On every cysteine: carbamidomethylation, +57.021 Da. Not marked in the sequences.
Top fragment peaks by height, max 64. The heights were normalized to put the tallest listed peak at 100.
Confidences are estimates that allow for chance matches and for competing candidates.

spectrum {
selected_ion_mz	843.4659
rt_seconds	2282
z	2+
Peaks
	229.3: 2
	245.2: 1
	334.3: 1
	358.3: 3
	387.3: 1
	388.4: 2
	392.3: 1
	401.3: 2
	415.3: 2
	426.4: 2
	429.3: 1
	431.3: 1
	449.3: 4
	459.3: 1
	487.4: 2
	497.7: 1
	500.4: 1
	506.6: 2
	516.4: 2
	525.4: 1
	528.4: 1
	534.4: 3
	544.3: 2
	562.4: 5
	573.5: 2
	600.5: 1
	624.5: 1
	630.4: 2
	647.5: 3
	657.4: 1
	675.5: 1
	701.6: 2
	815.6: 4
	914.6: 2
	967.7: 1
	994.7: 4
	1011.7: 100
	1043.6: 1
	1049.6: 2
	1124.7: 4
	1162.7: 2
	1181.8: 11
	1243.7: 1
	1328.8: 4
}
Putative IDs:
- LDEFGIPVNTLVVNR [near certain]
Molecular formula: C76H124N20O23
Calculated mass: 1684.9148 Da
Precursor error: +1.4 ppm
Matched intensity: 76%
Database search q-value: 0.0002
Precursor neutral mass: 1684.917 Da
Fragment ions:
mz,ion
600.5,y5+
701.6,y6+
815.6,y7+
914.6,y8+
1011.7,y9+
1124.7,y10+
1181.8,y11+
1328.8,y12+
358.3,b3+
562.4,b5+
994.7,y9-NH3+
534.4,a5+
647.5,a6+

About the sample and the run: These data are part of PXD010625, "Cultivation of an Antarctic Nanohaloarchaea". The sample: run type: fraction series; organism: Candidatus Nanohaloarchaeum antarcticus with Halorubrum lacusprofundi (enrichment co-culture); material: cells (whole cell protein extract); extract: SDS-PAGE gel slice, in-gel trypsin digest; fraction: gel slice 52-95 kDa. Digestion: trypsin. Data were collected on Orbitrap Fusion Lumos. Low-resolution MS/MS; allow 0.5 m/z on fragment masses.